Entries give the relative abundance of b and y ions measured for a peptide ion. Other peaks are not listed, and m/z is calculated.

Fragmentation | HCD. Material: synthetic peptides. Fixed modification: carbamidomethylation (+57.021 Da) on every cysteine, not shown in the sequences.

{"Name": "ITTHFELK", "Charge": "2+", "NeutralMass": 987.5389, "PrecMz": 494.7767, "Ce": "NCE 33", "ions": [[147.113,605,"y1"],[215.139,399,"b2"],[260.197,720,"y2"],[337.187,490,"y5++"],[365.182,21,"b6++"],[387.711,386,"y6++"],[389.239,129,"y3"],[438.235,473,"y7++"],[453.246,107,"b4"],[536.308,806,"y4"],[600.314,160,"b5"],[673.367,661,"y5"],[729.357,532,"b6"],[774.414,897,"y6"],[842.441,25,"b7"],[875.462,999,"y7"]]}

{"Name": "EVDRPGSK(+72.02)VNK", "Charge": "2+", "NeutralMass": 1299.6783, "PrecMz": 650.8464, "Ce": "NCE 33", "ions": [[147.113,330,"y1"],[229.118,67,"b2"],[261.156,795,"y2"],[344.145,16,"b3"],[360.224,182,"y3"],[401.227,32,"y7++"],[471.238,164,"b8++"],[479.277,444,"y8++"],[500.246,320,"b4"],[520.772,93,"b9++"],[536.791,83,"y9++"],[560.340,46,"y4"],[577.794,34,"b10++"],[586.325,155,"y10++"],[647.372,36,"y5"],[654.321,57,"b6"],[704.394,25,"y6"],[741.353,132,"b7"],[801.446,342,"y7"],[941.469,597,"b8"],[957.548,35,"y8"],[1040.537,999,"b9"],[1072.575,138,"y9"],[1154.580,539,"b10"]]}

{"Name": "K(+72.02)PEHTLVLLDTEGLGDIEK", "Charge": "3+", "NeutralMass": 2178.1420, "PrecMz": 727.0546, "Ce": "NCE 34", "ions": [[147.113,140,"y1"],[276.155,155,"y2"],[282.642,23,"b4++"],[298.176,28,"b2"],[333.166,111,"b5++"],[389.239,185,"y3"],[389.708,267,"b6++"],[439.243,327,"b7++"],[495.785,156,"b8++"],[504.266,106,"y4"],[552.327,35,"b9++"],[561.288,505,"y5"],[564.278,73,"b4"],[609.840,59,"b10++"],[660.364,49,"b11++"],[665.325,195,"b5"],[674.372,172,"y6"],[701.377,85,"y13++"],[731.393,941,"y7"],[778.409,390,"b6"],[860.436,315,"y8"],[877.478,999,"b7"],[961.484,365,"y9"],[990.562,649,"b8"],[1076.511,632,"y10"],[1103.646,133,"b9"],[1189.595,235,"y11"],[1218.673,101,"b10"],[1302.679,79,"y12"],[1319.721,16,"b11"],[1401.747,19,"y13"]]}

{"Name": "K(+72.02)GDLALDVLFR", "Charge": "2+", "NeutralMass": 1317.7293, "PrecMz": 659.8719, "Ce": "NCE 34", "ions": [[175.119,305,"y1"],[258.145,271,"b2"],[322.187,90,"y2"],[373.172,999,"b3"],[435.271,110,"y3"],[486.256,60,"b4"],[534.340,416,"y4"],[557.293,70,"b5"],[649.367,354,"y5"],[762.451,539,"y6"],[833.488,745,"y7"],[946.572,368,"y8"],[1061.599,404,"y9"],[1118.620,479,"y10"]]}

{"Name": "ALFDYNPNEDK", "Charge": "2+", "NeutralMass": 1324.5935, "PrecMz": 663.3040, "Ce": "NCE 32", "ions": [[147.113,30,"y1"],[185.128,440,"b2"],[262.140,90,"y2"],[332.197,30,"b3"],[391.182,60,"y3"],[447.224,50,"b4"],[505.225,70,"y4"],[571.243,20,"y9++"],[602.278,999,"y5"],[716.321,310,"y6"],[879.384,410,"y7"],[994.411,460,"y8"],[1141.480,440,"y9"]]}

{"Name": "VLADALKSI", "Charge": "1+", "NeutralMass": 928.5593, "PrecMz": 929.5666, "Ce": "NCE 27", "ions": [[213.160,110,"b2"],[219.134,30,"y2"],[284.197,150,"b3"],[347.229,569,"y3"],[399.224,330,"b4"],[460.313,210,"y4"],[470.261,999,"b5"],[531.350,210,"y5"],[583.345,819,"b6"],[646.377,110,"y6"],[711.440,340,"b7"],[717.414,130,"y7"],[798.472,719,"b8"]]}

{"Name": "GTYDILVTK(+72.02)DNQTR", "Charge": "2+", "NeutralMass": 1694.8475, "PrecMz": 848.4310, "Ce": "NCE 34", "ions": [[159.076,145,"b2"],[175.119,168,"y1"],[276.167,67,"y2"],[322.140,34,"b3"],[404.225,43,"y3"],[437.167,295,"b4"],[467.733,11,"y7++"],[518.268,333,"y4"],[532.287,15,"b9++"],[550.251,157,"b5"],[633.295,229,"y5"],[663.335,27,"b6"],[762.403,16,"b7"],[833.411,305,"y6"],[934.459,999,"y7"],[1033.527,919,"y8"],[1146.611,817,"y9"],[1178.594,11,"b10"],[1259.695,138,"y10"],[1374.722,99,"y11"]]}

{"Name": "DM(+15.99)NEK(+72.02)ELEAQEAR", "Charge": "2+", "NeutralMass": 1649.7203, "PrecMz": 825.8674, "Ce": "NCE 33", "ions": [[175.119,693,"y1"],[246.156,168,"y2"],[263.070,312,"b2"],[375.199,204,"y3"],[377.113,123,"b3"],[503.257,162,"y4"],[506.155,358,"b4"],[574.294,532,"y5"],[703.337,498,"y6"],[816.421,692,"y7"],[945.464,999,"y8"],[1145.580,556,"y9"],[1274.622,189,"y10"],[1388.665,401,"y11"]]}

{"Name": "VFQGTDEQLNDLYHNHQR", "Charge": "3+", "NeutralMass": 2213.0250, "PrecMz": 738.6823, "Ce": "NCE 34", "ions": [[175.119,390,"y1"],[247.144,418,"b2"],[303.178,358,"y2"],[346.173,108,"y5++"],[375.203,92,"b3"],[427.704,93,"y6++"],[440.236,397,"y3"],[484.246,248,"y7++"],[541.760,154,"y8++"],[554.279,621,"y4"],[598.781,228,"y9++"],[655.323,306,"y10++"],[691.338,906,"y5"],[719.353,172,"y11++"],[783.874,340,"y12++"],[841.388,339,"y13++"],[854.402,664,"y6"],[891.911,154,"y14++"],[920.422,999,"y15++"],[967.486,481,"y7"],[984.451,132,"y16++"],[1057.986,141,"y17++"],[1082.513,391,"y8"],[1196.556,880,"y9"],[1309.640,310,"y10"]]}